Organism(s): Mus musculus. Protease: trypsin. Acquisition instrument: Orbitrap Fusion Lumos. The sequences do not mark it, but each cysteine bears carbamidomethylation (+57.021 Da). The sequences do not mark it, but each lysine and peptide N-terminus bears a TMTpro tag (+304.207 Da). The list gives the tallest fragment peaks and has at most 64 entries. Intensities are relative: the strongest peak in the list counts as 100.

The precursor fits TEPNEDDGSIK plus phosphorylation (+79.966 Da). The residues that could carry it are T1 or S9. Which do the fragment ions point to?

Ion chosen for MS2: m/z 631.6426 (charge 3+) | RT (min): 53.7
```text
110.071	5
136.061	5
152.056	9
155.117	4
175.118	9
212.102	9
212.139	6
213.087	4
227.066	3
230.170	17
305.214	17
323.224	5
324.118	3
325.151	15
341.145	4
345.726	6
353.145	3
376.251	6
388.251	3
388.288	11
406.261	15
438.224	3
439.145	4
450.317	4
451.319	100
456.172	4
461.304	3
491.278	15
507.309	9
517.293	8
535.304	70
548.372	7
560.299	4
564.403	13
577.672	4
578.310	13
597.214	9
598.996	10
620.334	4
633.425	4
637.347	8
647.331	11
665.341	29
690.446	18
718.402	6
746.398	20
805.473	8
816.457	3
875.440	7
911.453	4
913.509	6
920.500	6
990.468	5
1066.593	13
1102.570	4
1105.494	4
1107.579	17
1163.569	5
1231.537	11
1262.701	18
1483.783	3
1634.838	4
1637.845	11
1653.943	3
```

It sits on S9: TEPNEDDGS(+79.97)IK. It is S9, and not T1, that fits b1 at 406.261, b2 at 535.304 and b4 at 746.398.

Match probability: 0.99
Assignments: 212.102 [internal PN] | 305.214 [cleaved tag] | 341.145 [internal EPN] | 345.726 [y4-H3PO4^2+] | 406.261 [b1] | 451.319 [y1] | 456.172 [internal PNED] | 507.309 [a2] | 517.293 [b2-H2O] | 535.304 [b2] | 564.403 [y2] | 633.425 [y3-H3PO4] | 690.446 [y4-H3PO4] | 718.402 [a4] | 746.398 [b4] | 805.473 [y5-H3PO4] | 875.440 [b5] | 920.500 [y6-H3PO4] | 990.468 [b6] | 1105.494 [b7] | 1231.537 [b9-H3PO4]